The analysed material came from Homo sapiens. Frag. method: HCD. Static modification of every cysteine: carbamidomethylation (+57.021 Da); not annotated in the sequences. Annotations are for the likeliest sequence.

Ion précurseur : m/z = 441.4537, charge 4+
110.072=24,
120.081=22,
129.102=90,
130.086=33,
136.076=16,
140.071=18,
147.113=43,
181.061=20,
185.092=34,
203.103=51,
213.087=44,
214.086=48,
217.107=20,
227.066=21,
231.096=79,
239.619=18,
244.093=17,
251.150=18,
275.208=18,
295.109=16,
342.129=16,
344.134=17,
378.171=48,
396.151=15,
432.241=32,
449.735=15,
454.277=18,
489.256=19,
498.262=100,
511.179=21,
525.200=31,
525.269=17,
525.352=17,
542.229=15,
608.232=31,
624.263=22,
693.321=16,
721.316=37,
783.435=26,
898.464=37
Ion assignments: 110.072 imm. H, 120.081 imm. F, 129.102 y1-H2O, 130.086 y1-NH3, 147.113 y1, 203.103 a2, 213.087 b2-H2O, 231.096 b2, 244.093 internal QD, 251.150 internal HL, 275.208 y2, 295.109 internal FM(+15.99), 342.129 internal PDE, 378.171 b3, 396.151 internal EEH, 449.735 y7++, 489.256 y8-H2O++, 498.262 y8++, 511.179 internal DEEH, 525.200 b4, 525.352 y4, 608.232 internal PDEEH, 693.321 y11++, 721.316 internal PDEEHL, 783.435 y6, 898.464 y7
Ranking:
1. TEFM(+15.99)QDPDEEHLKK (confidence 99%)
Precursor error: -1.3 ppm
Intensity explained: 74%
Cleavages seen: 9 of 13
From protein: PDZ and LIM domain protein 7 (PDLIM7, Q9NR12)
Order not fixed by the main ion series: T1-E2, Q5-D6, H11-L12